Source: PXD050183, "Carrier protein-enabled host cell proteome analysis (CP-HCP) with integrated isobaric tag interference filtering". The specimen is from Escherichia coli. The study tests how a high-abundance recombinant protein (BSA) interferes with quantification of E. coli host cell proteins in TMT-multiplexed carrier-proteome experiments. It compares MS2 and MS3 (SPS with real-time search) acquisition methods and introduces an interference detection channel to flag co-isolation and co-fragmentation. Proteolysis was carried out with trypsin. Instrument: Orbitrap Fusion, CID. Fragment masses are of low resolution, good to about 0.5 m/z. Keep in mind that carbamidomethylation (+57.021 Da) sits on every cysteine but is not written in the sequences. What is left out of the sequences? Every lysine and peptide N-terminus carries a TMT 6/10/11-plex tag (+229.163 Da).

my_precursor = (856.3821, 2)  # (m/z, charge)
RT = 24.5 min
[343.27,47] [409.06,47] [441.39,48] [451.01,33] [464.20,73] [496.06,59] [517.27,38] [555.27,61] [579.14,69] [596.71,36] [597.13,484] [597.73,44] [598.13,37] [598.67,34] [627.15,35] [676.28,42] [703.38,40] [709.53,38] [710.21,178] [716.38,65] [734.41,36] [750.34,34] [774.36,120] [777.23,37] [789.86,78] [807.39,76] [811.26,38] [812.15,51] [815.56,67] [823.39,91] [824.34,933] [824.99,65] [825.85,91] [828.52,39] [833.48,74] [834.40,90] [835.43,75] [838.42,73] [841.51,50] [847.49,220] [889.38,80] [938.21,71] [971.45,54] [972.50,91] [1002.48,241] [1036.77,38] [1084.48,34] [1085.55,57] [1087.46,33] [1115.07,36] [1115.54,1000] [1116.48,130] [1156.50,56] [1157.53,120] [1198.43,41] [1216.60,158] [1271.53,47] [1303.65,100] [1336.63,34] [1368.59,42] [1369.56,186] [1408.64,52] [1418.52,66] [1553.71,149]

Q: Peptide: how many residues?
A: The peptide has 14 residues.

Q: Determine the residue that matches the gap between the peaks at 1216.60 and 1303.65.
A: Spacing 87.05 -> serine (S), residue mass 87.03.

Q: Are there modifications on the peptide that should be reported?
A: No, there is none to report.

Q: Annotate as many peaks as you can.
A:
409.06  y(3)
496.06  y(4)
597.13  y(5)
710.21  y(6)
823.39  y(7)
517.27  b(3)
703.38  b(5)
774.36  b(6)
889.38  b(7)
1002.48  b(8)
1115.54  b(9)
1216.60  b(10)
1303.65  b(11)
1418.52  b(12)
579.14  y(5)-H2O
847.49  p-H2O^2
1116.48  b(9) 13C

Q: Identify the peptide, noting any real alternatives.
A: TDADAADLITSDCD
Assignment confidence: high, 99%

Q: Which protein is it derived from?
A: Isocitrate lyase (aceA, P0A9G6), residues 233 to 246.

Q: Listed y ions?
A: y3, y4, y5, y6 and y7.

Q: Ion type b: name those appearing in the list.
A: b3, b5, b6, b7, b8, b9, b10, b11 and b12.

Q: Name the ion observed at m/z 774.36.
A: m/z 774.36, ion b(6), the first 6 residues (TDADAA), charge 1+.